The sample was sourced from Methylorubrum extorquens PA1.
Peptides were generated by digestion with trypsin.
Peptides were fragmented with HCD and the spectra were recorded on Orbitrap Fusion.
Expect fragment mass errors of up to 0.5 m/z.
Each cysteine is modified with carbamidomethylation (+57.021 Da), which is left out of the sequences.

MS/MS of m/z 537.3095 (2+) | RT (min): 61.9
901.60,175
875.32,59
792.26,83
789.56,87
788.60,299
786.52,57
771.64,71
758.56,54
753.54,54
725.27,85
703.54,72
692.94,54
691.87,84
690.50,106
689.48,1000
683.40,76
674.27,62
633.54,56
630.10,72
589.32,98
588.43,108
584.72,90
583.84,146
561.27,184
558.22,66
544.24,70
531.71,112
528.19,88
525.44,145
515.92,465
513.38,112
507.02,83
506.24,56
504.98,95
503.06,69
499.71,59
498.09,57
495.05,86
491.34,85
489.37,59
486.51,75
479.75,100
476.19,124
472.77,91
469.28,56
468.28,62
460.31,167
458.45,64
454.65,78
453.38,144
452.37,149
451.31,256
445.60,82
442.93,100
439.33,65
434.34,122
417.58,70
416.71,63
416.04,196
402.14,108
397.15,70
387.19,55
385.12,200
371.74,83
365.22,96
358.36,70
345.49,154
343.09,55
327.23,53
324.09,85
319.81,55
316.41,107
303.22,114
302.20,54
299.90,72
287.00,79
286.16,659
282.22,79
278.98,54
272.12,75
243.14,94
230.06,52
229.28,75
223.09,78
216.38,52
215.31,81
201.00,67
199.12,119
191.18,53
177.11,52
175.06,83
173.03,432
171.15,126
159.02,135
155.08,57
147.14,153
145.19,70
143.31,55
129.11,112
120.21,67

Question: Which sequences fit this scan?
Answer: [Carbamyl]-ELVTWVRK
Est. probability: 90%

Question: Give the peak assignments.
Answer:
- 129.11: y1-H2O
- 147.14: y1
- 159.02: immonium W
- 173.03: b1
- 286.16: b2
- 303.22: y2
- 385.12: b3
- 451.31: y7++
- 468.28: b4-H2O
- 528.19: precursor-H2O++
- 588.43: y4
- 689.48: y5
- 690.50: y5 iso1
- 788.60: y6
- 789.56: y6 iso1
- 901.60: y7

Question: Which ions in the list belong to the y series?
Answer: y1, y2, y4, y5, y6 and y7.